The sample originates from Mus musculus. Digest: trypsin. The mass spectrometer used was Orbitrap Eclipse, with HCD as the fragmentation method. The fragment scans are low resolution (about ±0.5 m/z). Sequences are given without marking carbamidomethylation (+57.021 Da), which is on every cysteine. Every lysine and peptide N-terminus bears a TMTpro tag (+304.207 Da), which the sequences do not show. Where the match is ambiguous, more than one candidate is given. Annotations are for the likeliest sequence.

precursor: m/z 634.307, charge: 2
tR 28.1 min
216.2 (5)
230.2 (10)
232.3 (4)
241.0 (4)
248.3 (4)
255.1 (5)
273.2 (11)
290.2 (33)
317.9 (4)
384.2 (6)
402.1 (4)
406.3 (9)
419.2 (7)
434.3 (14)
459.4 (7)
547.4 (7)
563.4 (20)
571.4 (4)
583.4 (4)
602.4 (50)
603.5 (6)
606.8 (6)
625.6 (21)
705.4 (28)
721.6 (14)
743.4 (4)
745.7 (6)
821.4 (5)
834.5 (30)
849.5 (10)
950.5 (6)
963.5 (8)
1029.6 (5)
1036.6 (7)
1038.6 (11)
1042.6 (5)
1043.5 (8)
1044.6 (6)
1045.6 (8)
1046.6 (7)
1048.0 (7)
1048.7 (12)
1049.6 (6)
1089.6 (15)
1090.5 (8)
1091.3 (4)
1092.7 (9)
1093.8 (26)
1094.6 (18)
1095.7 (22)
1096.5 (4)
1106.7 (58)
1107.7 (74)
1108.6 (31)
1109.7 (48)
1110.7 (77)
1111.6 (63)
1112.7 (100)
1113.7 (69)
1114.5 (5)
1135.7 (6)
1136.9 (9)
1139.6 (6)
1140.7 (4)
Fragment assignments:
290.2 → y2
419.2 → y3
547.4 → y4
317.9 → y5 2+
705.4 → y6
834.5 → y7
434.3 → b1
563.4 → b2
849.5 → b5
273.2 → y2-NH3
406.3 → a1
625.6 → precursor-H2O 2+
Potential peptides:
  EEASQEDR (99%)
Elemental formula: C44[13C]7H83N13[15N]2O22; Monoisotopic mass: 1266.6013 Da; Explained intensity: 18%; Cleavages seen: 6 of 7; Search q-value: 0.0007; Protein: Protein bassoon (Bsn, O88737); Residues: 2365-2372; Order taken from the database: D7-R8